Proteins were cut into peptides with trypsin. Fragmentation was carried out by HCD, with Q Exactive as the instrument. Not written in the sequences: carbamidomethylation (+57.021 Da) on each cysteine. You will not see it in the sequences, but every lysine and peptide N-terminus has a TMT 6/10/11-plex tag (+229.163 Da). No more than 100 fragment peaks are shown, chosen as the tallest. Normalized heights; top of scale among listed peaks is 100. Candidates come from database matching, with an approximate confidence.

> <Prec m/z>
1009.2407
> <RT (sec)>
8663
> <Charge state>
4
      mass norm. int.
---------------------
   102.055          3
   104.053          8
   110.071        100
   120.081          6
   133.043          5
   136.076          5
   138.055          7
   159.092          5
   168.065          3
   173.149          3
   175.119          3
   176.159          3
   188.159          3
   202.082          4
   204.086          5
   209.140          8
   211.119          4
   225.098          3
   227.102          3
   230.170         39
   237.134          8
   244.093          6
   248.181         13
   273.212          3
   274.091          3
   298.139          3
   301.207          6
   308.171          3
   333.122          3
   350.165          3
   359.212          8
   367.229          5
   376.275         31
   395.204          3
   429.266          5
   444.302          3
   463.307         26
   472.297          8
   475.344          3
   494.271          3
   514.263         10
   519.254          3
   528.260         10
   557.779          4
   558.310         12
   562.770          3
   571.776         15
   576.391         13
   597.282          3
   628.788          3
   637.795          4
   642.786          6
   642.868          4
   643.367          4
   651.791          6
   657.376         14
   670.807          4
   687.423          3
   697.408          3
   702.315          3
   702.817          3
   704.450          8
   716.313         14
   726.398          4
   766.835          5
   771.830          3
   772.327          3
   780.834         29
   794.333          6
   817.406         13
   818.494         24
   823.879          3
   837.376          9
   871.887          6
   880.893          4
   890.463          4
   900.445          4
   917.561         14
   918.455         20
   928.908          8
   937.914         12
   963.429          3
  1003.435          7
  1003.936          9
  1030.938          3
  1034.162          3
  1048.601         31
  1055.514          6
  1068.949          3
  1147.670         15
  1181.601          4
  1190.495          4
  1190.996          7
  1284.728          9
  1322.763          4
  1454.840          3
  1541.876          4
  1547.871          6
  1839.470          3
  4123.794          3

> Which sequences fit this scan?
AQEVCTHSCEELSNMMNELSGLHVMVNQLSK (prob. 99%)

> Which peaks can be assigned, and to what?
102.055: Imm-E, 104.053: Imm-M, 110.071: Imm-H, 133.043: Imm-C(cam), 202.082: int. SN, 209.140: int. HV-CO, 225.098: int. HS, 230.170: whole tag, 237.134: int. HV, 244.093: int. NE, 273.212: a1, 301.207: b1, 308.171: int. GLH, 333.122: int. SNM, 376.275: y1, 395.204: int. SGLH, 429.266: b2, 463.307: y2, 519.254: b7-H2O++, 528.260: b7++, 558.310: b3, 562.770: b8-H2O++, 571.776: b8++, 576.391: y3, 642.786: b9-H2O++, 642.868: y9++, 643.367: y9++ iso1, 651.791: b9++, 657.376: b4, 687.423: y4-NH3, 704.450: y4, 716.313: b10++, 771.830: b11-H2O++, 772.327: b11-NH3++, 780.834: b11++, 817.406: b5, 818.494: y5, 837.376: b12++, 871.887: b13-H2O++, 880.893: b13++, 890.463: a6, 900.445: b6-H2O, 917.561: y6, 918.455: b6, 928.908: b14-H2O++, 937.914: b14++, 1003.435: b15++, 1003.936: b15++ iso1, 1048.601: y7, 1055.514: b7, 1068.949: b16++, 1147.670: y8, 1190.495: b18++, 1190.996: b18++ iso1, 1284.728: y9, 1454.840: y11, 1541.876: y12

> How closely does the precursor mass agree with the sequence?
Calc. m/z 1009.2383, error +2.4 ppm.

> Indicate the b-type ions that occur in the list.
b1, b2, b3, b4, b5, b6, b7, b8, b9, b10, b11, b12, b13, b14, b15, b16 and b18.